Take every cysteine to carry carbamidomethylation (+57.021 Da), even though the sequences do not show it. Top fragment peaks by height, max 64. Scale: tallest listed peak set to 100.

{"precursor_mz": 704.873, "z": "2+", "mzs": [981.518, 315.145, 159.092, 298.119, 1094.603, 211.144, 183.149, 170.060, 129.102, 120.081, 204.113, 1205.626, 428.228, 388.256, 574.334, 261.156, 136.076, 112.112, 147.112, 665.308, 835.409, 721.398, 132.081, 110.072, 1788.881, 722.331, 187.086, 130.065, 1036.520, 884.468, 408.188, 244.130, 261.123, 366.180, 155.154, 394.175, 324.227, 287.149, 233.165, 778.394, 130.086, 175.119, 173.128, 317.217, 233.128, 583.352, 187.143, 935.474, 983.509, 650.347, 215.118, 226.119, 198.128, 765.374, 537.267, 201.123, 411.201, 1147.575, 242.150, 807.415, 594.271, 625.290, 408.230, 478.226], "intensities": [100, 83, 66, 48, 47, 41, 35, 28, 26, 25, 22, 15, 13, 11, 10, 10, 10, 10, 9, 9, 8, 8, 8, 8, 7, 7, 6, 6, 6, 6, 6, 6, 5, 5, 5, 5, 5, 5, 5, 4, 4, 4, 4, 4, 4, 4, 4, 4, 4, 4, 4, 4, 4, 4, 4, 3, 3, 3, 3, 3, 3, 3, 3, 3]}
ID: WQLPYFWAGIK, 99%
Mods: none; Share of listed intensity explained: 75%; Backbone bonds with an ion: 8 of 10; From protein: Glycerol-3-phosphate dehydrogenase (NEMVEDRAFT_v1g246617, A7SPN7); Position in protein: 122-132; Order not fixed by the main ion series: W1-Q2, G9-I10
Assigned peaks: 147.112: y1+, 317.217: y3+, 388.256: y4+, 574.334: y5+, 721.398: y6+, 884.468: y7+, 981.518: y8+, 1094.603: y9+, 315.145: b2+, 428.228: b3+, 835.409: b6+, 129.102: y1-H2O+, 130.086: y1-NH3+, 1205.626: y10-NH3+, 298.119: b2-NH3+, 411.201: b3-NH3+, 287.149: a2+, 807.415: a6+, 183.149: internal-LP-CO, 211.144: internal-LP, 233.128: internal-PY-CO, 242.150: internal-QL, 261.123: internal-PY, 408.188: internal-PYF, 594.271: internal-PYFW, 665.308: internal-PYFWA, 722.331: internal-PYFWAG, 120.081: F immonium, 136.076: Y immonium, 159.092: W immonium

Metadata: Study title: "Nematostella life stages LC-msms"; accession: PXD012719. The biological material was derived from Nematostella vectensis. Digestion protease: trypsin. Spectra were acquired on Q Exactive. These are deconvoluted peaks, so an ion of higher charge, the precursor included, can appear at its 1+ m/z.